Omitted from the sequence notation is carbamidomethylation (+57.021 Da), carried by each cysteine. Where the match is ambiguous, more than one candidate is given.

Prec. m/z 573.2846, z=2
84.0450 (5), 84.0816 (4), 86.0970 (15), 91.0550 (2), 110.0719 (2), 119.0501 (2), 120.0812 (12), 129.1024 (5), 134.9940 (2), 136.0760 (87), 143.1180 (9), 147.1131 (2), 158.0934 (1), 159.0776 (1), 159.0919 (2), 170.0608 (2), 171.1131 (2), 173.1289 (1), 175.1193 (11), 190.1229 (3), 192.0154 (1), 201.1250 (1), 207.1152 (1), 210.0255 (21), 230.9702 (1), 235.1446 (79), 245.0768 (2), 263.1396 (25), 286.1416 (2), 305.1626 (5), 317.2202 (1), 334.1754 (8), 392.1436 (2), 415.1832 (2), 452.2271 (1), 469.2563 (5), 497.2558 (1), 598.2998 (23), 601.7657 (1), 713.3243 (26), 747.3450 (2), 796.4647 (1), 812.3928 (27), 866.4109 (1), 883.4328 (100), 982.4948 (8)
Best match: YVAVDEFFR, firm, 99%
Modifications: none; Molecular formula: C55H76N12O15; Error: -0.6 ppm; Matched intensity: 85%; Backbone bonds with an ion: 7 of 8; Protein's organism: Verticillium dahliae; Residues the ladder does not order: none
Annotated peaks:
m/z 84.0450: immonium E-H2O
m/z 120.0812: immonium F
m/z 136.0760: immonium Y
m/z 143.1180: int(VA-CO)
m/z 158.0934: y1-NH3
m/z 171.1131: int(VA)
m/z 175.1193: y1
m/z 235.1446: a2
m/z 245.0768: int(DE)
m/z 263.1396: b2
m/z 286.1416: int(AVD)
m/z 305.1626: y2-NH3
m/z 334.1754: b3
m/z 392.1436: int(DEF)
m/z 415.1832: int(AVDE)
m/z 452.2271: y3-NH3
m/z 469.2563: y3
m/z 598.2998: y4
m/z 713.3243: y5
m/z 812.3928: y6
m/z 866.4109: y7-NH3
m/z 883.4328: y7
m/z 982.4948: y8

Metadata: Sample source (organism): Verticillium dahliae JR2. Conditions of this sample: strain: JR2; material: mycelium; medium: potato dextrose medium; time: 72 h growth; extract: GFP-Trap affinity pull-down. Proteolysis was carried out with trypsin. Instrument of acquisition: Q Exactive HF. These are deconvoluted peaks, so an ion of higher charge, the precursor included, can appear at its 1+ m/z.